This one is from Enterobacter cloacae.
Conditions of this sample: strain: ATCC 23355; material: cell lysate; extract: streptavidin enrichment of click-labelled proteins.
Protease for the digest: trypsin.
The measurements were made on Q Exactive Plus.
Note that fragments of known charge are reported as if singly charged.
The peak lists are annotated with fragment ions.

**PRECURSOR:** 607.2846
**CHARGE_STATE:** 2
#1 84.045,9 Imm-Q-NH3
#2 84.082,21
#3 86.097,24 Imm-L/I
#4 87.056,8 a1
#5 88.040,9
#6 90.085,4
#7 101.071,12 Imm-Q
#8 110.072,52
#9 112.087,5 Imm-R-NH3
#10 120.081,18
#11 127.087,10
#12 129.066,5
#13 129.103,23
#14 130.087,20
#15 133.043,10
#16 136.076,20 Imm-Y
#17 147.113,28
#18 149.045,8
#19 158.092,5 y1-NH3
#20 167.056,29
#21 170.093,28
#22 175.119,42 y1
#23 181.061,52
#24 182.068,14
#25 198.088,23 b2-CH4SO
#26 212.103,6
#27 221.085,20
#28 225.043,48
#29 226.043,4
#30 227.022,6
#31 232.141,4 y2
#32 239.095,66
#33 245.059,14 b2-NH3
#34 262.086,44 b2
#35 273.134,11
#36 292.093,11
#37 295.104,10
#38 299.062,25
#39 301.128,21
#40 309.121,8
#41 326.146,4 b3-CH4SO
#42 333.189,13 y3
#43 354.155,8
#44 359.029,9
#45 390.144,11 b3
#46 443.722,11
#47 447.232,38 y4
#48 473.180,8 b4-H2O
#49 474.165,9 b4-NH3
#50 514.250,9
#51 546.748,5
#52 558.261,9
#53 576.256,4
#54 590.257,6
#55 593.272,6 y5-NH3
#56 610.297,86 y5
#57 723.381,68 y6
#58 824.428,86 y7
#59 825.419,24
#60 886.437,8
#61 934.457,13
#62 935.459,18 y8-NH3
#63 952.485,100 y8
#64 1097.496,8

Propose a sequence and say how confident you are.
NM[+15.9949]QTLYNTGR
P(correct): 99%

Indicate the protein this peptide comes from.
Fructose-bisphosphate aldolase class 1 (DP202_00240, A0A330GK72), residues 52 to 61; the same sequence is also encoded elsewhere (other genes: 7).